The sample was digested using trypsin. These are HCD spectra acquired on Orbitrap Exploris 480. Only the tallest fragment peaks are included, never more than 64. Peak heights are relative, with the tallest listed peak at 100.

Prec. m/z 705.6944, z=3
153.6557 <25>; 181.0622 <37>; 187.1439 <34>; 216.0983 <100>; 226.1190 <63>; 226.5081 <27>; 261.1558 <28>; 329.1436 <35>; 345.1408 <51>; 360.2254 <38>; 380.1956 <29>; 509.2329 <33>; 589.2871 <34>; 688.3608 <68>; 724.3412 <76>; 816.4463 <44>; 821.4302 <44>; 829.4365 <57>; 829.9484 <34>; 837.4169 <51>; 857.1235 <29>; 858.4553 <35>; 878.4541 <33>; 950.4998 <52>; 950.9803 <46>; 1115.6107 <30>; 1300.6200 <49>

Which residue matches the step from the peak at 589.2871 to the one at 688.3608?
They sit 99.0737 apart, and that matches valine (V) (residue mass 99.0684).

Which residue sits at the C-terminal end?
Lysine (K)

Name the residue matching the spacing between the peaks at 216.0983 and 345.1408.
The interval measures 129.0425 and matches glutamate (E), residue mass 129.0426.

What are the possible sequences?
1. SQELHELYEGLKVNDVNK (99%)

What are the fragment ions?
216.0983 = b2, 261.1558 = y2, 329.1436 = VND internal, 345.1408 = b3, 360.2254 = y3, 380.1956 = ELH internal, 509.2329 = ELHE internal, 589.2871 = y5, 688.3608 = y6, 816.4463 = y7, 829.4365 = y14^2, 837.4169 = b7, 950.4998 = y16^2, 1115.6107 = y10

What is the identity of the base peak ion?
The ion b2 accounts for m/z 216.0983: the first 2 residues (SQ), charge 1+.

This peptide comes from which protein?
Pyridoxal kinase (Pdxk, Q8K183), residues 59 to 76.

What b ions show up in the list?
b2, b3 and b7.

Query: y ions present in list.
y2, y3, y5, y6, y7, y10, y14 and y16.